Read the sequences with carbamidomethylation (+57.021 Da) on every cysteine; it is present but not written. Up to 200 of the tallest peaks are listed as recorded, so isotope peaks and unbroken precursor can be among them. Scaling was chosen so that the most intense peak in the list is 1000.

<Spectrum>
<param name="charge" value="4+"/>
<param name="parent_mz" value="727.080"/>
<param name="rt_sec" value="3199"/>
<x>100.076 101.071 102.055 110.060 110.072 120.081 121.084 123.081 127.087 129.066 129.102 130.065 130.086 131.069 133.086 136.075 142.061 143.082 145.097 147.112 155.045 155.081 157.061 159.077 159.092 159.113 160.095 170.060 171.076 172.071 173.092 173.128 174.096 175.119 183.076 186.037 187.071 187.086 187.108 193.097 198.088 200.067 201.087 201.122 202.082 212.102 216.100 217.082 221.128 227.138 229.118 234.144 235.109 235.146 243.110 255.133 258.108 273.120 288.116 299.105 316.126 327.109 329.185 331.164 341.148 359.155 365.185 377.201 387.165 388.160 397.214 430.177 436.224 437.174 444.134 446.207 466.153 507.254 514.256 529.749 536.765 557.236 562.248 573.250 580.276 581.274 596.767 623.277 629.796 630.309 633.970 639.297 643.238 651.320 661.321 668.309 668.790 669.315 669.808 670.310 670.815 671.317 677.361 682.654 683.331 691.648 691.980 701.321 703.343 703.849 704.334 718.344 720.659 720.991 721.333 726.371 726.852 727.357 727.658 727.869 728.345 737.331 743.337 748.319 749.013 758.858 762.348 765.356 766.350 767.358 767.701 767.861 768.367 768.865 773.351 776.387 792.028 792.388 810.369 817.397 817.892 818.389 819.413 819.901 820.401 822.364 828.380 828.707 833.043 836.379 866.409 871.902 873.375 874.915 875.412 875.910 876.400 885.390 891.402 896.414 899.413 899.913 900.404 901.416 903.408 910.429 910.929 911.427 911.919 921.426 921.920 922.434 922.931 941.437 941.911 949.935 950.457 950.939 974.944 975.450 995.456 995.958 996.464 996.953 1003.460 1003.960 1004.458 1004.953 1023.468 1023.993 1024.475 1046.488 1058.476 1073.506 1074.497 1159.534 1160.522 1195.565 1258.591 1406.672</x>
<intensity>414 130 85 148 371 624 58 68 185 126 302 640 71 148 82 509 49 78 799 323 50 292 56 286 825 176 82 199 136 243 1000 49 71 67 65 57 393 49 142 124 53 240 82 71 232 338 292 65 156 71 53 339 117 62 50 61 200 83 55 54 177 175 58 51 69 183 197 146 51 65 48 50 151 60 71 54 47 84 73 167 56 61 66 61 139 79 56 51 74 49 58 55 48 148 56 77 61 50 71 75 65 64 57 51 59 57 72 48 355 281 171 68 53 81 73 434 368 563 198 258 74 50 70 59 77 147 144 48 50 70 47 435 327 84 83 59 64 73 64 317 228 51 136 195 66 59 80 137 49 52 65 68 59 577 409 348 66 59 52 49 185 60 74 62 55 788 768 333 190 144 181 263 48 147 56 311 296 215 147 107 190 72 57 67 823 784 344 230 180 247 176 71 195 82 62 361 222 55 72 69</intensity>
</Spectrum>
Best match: (carb)-DIGADGRATGEADVEFVTHEDAVAAMSK
P(correct): 90%
Lower-ranked matches: n/a
PTMs: carbamylation on the N-terminus; Elemental formula: C120H189N35O47S; Matched intensity: 38%; Backbone bonds with an ion: 18 of 27; Organism: Homo sapiens; Measured neutral mass: 2904.291 Da
Labelled peaks: {"1003.460": "y19++", "910.429": "y17++", "1003.960": "y19++ M+1", "910.929": "y17++ M+1", "120.081": "imm. F", "874.915": "y16++", "767.861": "y14++", "875.412": "y16++ M+1", "110.072": "imm. H", "1159.534": "y11", "703.343": "y13++", "875.910": "y16++ M+2", "1004.458": "y19++ M+2", "234.144": "y2", "911.427": "y17++ M+2", "768.367": "y14++ M+1", "147.112": "y1", "817.397": "y15++", "129.102": "y1-H2O", "703.849": "y13++ M+1", "1004.953": "y19++ M+3", "817.892": "y15++ M+1", "258.108": "int. GEA", "365.185": "y3", "1058.476": "y10", "359.155": "int. ATGE", "529.749": "y10++", "436.224": "y4", "974.944": "y18++", "758.858": "y14-H2O++", "921.426": "y9", "580.276": "y11++", "975.450": "y18++ M+1", "102.055": "imm. E", "507.254": "y5", "768.865": "y14++ M+2", "900.404": "b9", "629.796": "y12++", "792.388": "y8", "1258.591": "y12", "130.086": "y1-NH3", "866.409": "y16-NH3++", "901.416": "b9 M+1", "235.146": "y2 M+1", "121.084": "imm. F M+1", "677.361": "y7", "288.116": "int. TGE", "903.408": "y9-H2O", "891.402": "b26+++", "818.389": "y15++ M+2"}

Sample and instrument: Sample from Homo sapiens. Affinity or immunoprecipitation of ASK complexes from cell lysates, tryptic digestion, stable isotope-labelled peptide standards; size exclusion fractionation; LC-MS/MS on Q Exactive Plus with discovery and parallel reaction monitoring acquisition. Frag. method: HCD.